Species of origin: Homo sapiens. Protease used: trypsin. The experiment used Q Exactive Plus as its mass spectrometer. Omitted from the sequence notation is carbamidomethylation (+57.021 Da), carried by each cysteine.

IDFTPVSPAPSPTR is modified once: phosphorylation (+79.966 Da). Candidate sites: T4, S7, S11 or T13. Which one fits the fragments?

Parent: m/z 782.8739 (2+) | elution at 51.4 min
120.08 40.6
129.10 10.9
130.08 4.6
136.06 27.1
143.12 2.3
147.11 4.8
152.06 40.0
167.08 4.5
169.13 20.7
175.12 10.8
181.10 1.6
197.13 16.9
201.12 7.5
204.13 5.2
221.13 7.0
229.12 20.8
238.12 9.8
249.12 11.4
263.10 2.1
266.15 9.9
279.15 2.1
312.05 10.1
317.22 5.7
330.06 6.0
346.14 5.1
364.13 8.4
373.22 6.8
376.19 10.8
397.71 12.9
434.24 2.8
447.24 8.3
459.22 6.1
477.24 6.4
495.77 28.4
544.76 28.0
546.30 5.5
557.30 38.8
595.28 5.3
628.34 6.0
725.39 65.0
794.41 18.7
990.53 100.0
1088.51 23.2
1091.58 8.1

S7 bears the modification, and the peptide is IDFTPVS[+79.9663]PAPSPTR. Fits S7, not T4: b4 at 477.24, y10^2 at 544.76 and y10 at 1088.51. Ion(s) y5 at 557.30, y6 at 628.34 and y7 at 725.39: match for S7, no match for S11. y3 at 373.22, y5 at 557.30 and y7 at 725.39 can be matched with the modification on S7, but not with it on T13.

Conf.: 0.99
Labelled peaks:
  120.08 imm. F
  169.13 internal PV-CO
  175.12 y1
  197.13 internal PV
  201.12 a2
  221.13 internal FT-CO
  229.12 b2
  249.12 internal FT
  263.10 internal DF
  266.15 internal PAP
  364.13 internal PVS[+79.9663]
  373.22 y3
  376.19 b3
  397.71 y8-H3PO4^2
  447.24 y9-H3PO4^2
  459.22 b4-H2O
  477.24 b4
  495.77 y10-H3PO4^2
  544.76 y10^2
  546.30 y11-H3PO4^2
  557.30 y5
  595.28 y11^2
  628.34 y6
  725.39 y7
  794.41 y8-H3PO4
  990.53 y10-H3PO4
  1088.51 y10
  1091.58 y11-H3PO4